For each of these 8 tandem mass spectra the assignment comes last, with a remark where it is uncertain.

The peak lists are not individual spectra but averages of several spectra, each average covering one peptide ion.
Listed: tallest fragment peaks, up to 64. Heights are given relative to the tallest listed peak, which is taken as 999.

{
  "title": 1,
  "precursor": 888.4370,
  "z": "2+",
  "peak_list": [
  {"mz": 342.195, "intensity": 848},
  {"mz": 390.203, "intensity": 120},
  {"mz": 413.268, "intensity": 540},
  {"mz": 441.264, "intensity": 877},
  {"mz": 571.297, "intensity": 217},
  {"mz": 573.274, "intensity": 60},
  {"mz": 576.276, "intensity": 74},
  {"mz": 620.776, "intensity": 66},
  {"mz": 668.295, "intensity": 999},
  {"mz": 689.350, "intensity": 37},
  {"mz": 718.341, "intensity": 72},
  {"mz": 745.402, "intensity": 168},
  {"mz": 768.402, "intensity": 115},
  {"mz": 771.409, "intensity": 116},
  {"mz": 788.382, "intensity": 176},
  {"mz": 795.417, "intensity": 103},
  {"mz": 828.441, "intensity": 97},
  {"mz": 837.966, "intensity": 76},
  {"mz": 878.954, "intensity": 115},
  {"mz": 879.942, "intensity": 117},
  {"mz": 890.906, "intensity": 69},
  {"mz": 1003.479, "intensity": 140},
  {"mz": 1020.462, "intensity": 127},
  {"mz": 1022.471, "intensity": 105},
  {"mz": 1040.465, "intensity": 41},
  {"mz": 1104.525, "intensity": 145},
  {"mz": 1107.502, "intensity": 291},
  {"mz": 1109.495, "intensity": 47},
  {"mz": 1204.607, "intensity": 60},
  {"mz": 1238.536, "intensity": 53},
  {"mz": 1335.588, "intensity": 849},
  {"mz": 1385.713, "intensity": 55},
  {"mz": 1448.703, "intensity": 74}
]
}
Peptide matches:
- LIDVPMSN(+0.98)C(+57.02)INSGINK [0.75]
- LIDVPMSNC(+57.02)INSGIN(+0.98)K [0.05]
- LIDVPMSNC(+57.02)IN(+0.98)SGINK [0.05]
Too few site-determining ions to place the modification firmly.
Peak labels (best match):
342.195 → b3
413.268 → a4
441.264 → b4
668.295 → y12^2
745.402 → y7
1020.462 → y9
1107.502 → y10
1238.536 → y11
1335.588 → y12

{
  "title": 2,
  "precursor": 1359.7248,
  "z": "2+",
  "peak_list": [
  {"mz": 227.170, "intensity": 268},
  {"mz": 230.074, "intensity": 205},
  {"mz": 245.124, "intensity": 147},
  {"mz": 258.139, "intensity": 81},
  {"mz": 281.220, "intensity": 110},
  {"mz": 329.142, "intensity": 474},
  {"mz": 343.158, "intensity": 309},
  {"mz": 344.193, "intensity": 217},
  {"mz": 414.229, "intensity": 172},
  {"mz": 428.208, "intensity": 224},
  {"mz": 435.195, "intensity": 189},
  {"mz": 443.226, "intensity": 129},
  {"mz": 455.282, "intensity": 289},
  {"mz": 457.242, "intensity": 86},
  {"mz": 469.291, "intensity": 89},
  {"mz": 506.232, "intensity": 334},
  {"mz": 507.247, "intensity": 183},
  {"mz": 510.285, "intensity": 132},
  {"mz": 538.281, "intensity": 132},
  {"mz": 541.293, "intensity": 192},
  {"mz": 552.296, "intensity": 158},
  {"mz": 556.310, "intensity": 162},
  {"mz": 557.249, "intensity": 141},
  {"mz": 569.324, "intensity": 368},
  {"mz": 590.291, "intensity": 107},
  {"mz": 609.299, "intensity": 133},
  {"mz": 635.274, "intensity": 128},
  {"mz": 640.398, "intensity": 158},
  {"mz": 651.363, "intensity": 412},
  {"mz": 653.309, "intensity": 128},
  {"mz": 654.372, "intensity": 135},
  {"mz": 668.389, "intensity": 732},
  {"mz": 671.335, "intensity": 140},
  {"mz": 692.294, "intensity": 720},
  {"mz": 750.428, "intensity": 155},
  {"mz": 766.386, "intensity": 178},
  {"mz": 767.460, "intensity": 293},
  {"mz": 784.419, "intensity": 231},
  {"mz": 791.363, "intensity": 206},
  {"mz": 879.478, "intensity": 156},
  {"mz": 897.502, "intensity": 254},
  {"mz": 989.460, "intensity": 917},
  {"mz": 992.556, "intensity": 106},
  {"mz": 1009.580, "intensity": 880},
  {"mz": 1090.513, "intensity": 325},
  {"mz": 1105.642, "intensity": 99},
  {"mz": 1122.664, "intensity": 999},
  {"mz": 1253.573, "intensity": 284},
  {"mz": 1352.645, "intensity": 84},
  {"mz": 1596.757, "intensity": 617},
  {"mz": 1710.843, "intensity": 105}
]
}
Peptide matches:
- LLIDNVVELLPFVYTPTVGEAC(+57.02)QK [0.99]
PTMs: carbamidomethylation on C22 | Chemical formula: C125H200N28O37S | Bond coverage: 16 of 23 | Residues whose order the peaks leave open: I3-D4, E8-L9, P11-F12, P16-T17, C22-K24
Peak labels:
227.170 → b2
230.074 → int DN
245.124 → int PF
258.139 → y2-NH3
329.142 → int DNV
343.158 → int IDN
344.193 → int PFV
428.208 → int DNVV
435.195 → y3
455.282 → b4
506.232 → y4
507.247 → int PFVY
552.296 → b5-NH3
569.324 → b5
635.274 → y5
640.398 → a6
651.363 → b6-NH3
668.389 → b6
692.294 → y6
750.428 → b7-NH3
767.460 → b7
791.363 → y7
879.478 → b8-NH3
989.460 → y9
992.556 → b9-NH3
1009.580 → b9
1090.513 → y10
1105.642 → b10-NH3
1122.664 → b10
1253.573 → y11
1352.645 → y12
1596.757 → y14

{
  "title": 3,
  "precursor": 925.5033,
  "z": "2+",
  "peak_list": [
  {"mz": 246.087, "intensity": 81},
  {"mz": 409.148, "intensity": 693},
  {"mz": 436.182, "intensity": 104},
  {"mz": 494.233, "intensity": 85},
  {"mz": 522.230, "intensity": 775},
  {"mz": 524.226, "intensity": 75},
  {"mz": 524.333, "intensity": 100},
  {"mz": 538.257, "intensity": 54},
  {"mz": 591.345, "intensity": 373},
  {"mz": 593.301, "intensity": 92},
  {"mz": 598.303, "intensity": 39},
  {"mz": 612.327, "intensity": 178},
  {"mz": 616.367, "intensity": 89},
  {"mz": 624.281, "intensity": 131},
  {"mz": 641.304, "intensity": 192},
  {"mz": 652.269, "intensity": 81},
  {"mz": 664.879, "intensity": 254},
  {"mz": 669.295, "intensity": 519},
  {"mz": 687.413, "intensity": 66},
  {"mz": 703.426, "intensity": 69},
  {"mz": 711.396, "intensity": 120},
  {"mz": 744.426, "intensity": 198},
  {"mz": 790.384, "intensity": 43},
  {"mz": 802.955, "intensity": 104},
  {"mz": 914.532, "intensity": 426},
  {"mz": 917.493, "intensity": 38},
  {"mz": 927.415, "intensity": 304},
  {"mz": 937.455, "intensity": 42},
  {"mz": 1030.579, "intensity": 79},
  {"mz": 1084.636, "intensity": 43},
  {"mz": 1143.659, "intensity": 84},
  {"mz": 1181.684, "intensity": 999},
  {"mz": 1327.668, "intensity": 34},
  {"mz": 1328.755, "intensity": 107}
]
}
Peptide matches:
- NMYLFPGIGLGALLSGAR [0.99]
PTMs: none | Chemical formula: C85H136N22O22S | Bond coverage: 9 of 17 | Residues whose order the peaks leave open: N1-M2, G7-I8, G9-L10, L13-R18
Peak labels:
246.087 → b2
409.148 → b3
494.233 → a4
522.230 → b4
591.345 → y13^2
616.367 → y6
641.304 → a5
652.269 → b5-NH3
664.879 → y14^2
669.295 → b5
687.413 → y7
744.426 → y8
802.955 → y16^2
914.532 → y10
1084.636 → y12
1181.684 → y13
1328.755 → y14

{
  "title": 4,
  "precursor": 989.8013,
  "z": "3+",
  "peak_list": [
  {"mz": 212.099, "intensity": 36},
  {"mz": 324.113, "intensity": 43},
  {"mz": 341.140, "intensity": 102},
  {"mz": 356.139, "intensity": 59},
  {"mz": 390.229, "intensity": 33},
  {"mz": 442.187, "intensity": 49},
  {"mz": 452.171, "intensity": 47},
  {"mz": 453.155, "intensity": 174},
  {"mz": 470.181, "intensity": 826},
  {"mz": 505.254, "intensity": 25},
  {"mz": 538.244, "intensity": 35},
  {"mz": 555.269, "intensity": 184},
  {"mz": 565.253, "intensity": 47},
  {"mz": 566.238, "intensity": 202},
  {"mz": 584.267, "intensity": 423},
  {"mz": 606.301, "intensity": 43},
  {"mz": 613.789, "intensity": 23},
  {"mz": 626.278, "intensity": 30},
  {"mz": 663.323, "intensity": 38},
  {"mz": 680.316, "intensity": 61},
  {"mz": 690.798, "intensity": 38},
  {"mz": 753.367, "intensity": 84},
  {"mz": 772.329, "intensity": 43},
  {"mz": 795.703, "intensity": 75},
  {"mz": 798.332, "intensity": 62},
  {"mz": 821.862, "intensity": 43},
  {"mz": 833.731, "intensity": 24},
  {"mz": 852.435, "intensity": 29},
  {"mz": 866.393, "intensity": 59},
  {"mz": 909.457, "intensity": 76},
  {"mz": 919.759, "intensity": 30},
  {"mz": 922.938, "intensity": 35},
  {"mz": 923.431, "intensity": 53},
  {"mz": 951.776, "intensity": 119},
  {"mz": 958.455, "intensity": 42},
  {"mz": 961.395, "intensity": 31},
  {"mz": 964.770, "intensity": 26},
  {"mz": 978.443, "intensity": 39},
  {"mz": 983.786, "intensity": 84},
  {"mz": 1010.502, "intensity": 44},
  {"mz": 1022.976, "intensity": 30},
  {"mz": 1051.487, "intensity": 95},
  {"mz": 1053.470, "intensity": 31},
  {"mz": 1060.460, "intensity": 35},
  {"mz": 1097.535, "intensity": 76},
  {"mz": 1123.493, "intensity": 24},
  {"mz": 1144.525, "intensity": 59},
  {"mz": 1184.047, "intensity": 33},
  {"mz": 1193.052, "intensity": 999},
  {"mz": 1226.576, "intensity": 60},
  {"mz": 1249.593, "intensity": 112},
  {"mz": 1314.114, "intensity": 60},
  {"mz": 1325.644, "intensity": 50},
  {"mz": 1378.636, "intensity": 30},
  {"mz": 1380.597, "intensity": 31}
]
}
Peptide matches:
- NPEEIPWGEAGAEYVVESTGVFTDKDK [0.99]
PTMs: none | Chemical formula: C132H195N31O47 | Bond coverage: 21 of 26 | Residues whose order the peaks leave open: G11-E13, Y14-V15, K25-K27
Peak labels:
212.099 → b2
324.113 → b3-NH3
341.140 → b3
356.139 → int PEE
390.229 → y3
442.187 → a4
452.171 → b4-H2O
453.155 → b4-NH3
470.181 → b4
505.254 → y4
565.253 → b5-H2O
566.238 → b5-NH3
606.301 → y5
613.789 → y11^2
663.323 → y12^2
680.316 → b6
753.367 → y6
852.435 → y7
866.393 → b7
909.457 → y8
922.938 → y17^2
923.431 → y17^2+i
951.776 → y26^3
958.455 → y18^2
983.786 → prec-H2O^3
1010.502 → y9
1022.976 → y19^2
1051.487 → y20^2
1097.535 → y10
1123.493 → b10
1144.525 → y21^2
1184.047 → y22-H2O^2
1193.052 → y22^2
1226.576 → y11
1249.593 → y23^2
1314.114 → y24^2
1325.644 → y12
1378.636 → y25^2
1380.597 → b13

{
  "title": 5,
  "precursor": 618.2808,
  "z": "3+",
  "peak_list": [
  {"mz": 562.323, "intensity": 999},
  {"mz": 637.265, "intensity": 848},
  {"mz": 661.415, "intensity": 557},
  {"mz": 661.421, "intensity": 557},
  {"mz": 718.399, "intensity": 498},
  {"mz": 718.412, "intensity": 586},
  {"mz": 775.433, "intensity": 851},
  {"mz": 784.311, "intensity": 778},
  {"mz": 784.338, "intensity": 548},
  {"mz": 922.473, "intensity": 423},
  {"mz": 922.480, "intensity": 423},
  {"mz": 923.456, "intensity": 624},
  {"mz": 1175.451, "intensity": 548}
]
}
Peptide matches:
- NFM(+15.99)IDFM(+15.99)M(+15.99)GGVSAAVSK [0.90]
PTMs: oxidation on M3, oxidation on M7 and oxidation on M8 | Chemical formula: C79H125N19O26S3 | Bond coverage: 6 of 16 | Residues whose order the peaks leave open: N1-D5, G10-V11, S12-K17
Peak labels:
562.323 → y6
637.265 → b5
718.412 → y8
775.433 → y9
784.338 → b6
922.473 → y10

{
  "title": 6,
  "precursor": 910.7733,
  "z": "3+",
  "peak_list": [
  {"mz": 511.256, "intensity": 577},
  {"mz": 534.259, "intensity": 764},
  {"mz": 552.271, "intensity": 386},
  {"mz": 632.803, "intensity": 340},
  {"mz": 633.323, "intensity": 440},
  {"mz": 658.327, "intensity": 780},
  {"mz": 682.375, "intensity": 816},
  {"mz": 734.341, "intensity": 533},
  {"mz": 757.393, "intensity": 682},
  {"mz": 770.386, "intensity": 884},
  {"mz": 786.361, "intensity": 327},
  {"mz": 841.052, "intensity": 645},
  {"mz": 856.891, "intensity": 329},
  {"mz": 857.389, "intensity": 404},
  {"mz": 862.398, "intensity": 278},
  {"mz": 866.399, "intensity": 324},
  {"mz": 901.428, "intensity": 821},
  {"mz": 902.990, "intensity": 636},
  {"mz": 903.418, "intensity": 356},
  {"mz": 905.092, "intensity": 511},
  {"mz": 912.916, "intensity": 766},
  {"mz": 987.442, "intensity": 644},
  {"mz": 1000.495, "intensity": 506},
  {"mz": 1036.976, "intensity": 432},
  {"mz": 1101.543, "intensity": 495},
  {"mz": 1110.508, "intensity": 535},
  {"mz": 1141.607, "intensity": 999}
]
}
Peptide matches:
- PIYHFVGTSTFSEYTVMHVGC(+57.02)VAK [0.90]
PTMs: carbamidomethylation on C21 | Chemical formula: C125H184N30O35S2 | Bond coverage: 12 of 23 | Residues whose order the peaks leave open: P1-Y3, G7-T10, F11-E13, G20-K24
Peak labels:
511.256 → b4
534.259 → y5
552.271 → b10^2
632.803 → y11^2
633.323 → y6
658.327 → b5
757.393 → b6
770.386 → y7
786.361 → y21^3
856.891 → b15-H2O^2
857.389 → b15-H2O^2+i
901.428 → y8
905.092 → prec-NH3^3
987.442 → y18^2
1000.495 → y9
1036.976 → y19^2
1101.543 → y10
1110.508 → y20^2

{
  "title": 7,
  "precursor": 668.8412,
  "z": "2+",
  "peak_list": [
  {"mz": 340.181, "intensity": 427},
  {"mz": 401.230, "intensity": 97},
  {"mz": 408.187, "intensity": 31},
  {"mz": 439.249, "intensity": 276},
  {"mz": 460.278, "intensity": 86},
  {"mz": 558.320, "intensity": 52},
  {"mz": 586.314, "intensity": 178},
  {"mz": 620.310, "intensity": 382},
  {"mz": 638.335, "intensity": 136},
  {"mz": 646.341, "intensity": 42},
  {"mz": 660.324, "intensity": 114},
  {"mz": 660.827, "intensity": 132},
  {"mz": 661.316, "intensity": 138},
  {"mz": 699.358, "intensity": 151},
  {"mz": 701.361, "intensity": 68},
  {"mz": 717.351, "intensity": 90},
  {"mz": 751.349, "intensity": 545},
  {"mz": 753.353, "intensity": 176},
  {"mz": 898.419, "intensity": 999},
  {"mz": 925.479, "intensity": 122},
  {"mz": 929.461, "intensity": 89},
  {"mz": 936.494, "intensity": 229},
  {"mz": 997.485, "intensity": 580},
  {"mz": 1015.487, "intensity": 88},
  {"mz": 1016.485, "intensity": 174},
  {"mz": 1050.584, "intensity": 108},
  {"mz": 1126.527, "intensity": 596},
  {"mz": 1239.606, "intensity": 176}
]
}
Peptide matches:
- PLEVFMC(+57.02)SVVR [0.99]
PTMs: carbamidomethylation on C7 | Chemical formula: C59H97N15O16S2 | Bond coverage: 7 of 10 | Residues whose order the peaks leave open: S8-R11
Peak labels:
340.181 → b3
439.249 → b4
460.278 → y4
558.320 → a5
586.314 → b5
620.310 → y5
660.324 → prec-NH3^2
660.827 → prec-NH3^2+i
699.358 → b6-H2O
717.351 → b6
751.349 → y6
898.419 → y7
997.485 → y8
1126.527 → y9
1239.606 → y10

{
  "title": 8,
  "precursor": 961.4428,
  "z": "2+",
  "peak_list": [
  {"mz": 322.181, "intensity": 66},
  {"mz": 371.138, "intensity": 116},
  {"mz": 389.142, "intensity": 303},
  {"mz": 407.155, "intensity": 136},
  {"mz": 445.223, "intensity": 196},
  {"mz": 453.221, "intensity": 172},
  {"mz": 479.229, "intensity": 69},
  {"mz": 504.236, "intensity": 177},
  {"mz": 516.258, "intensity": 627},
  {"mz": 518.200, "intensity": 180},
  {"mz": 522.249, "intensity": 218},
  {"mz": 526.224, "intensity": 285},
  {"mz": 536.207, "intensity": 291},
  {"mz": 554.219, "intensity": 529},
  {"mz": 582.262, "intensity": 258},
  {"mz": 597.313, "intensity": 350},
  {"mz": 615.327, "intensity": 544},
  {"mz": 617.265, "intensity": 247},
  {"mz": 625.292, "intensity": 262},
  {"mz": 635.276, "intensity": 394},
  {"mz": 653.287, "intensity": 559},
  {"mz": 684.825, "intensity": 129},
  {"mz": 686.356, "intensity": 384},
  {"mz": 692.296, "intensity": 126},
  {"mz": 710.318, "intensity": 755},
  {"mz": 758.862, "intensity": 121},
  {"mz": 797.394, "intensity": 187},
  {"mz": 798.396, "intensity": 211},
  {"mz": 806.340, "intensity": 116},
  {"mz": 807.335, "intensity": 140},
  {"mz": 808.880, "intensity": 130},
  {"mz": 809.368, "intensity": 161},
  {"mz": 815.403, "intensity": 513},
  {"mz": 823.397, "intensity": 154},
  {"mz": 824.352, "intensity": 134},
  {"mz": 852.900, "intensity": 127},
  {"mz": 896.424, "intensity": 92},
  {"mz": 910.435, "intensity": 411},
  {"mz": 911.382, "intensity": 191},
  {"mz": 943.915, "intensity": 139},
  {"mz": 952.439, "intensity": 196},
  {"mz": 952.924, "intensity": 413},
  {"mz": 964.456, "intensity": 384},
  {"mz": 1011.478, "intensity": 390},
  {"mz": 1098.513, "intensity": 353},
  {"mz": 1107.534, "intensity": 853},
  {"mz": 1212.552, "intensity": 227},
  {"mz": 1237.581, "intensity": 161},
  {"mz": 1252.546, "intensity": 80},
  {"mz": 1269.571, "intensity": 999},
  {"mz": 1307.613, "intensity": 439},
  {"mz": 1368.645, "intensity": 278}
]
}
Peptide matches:
- MSSTFVGNSTSIQEMFR [0.99]
PTMs: none | Chemical formula: C81H128N22O28S2 | Bond coverage: 13 of 16 | Residues whose order the peaks leave open: M1-S3, F16-R17
Peak labels:
322.181 → y2
389.142 → b4-H2O
407.155 → b4
453.221 → y3
526.224 → a5
536.207 → b5-H2O
554.219 → b5
582.262 → y4
625.292 → a6
653.287 → b6
684.825 → y12^2
692.296 → b7-H2O
710.318 → b7
806.340 → b8-H2O
808.880 → y14^2
809.368 → y14^2+i
823.397 → y6
824.352 → b8
910.435 → y7
911.382 → b9
952.924 → prec-NH3^2
1011.478 → y8
1098.513 → y9
1212.552 → b12
1252.546 → y11-NH3
1269.571 → y11
1368.645 → y12

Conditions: Sample organism: Zea mays. Fragmentation type: CID.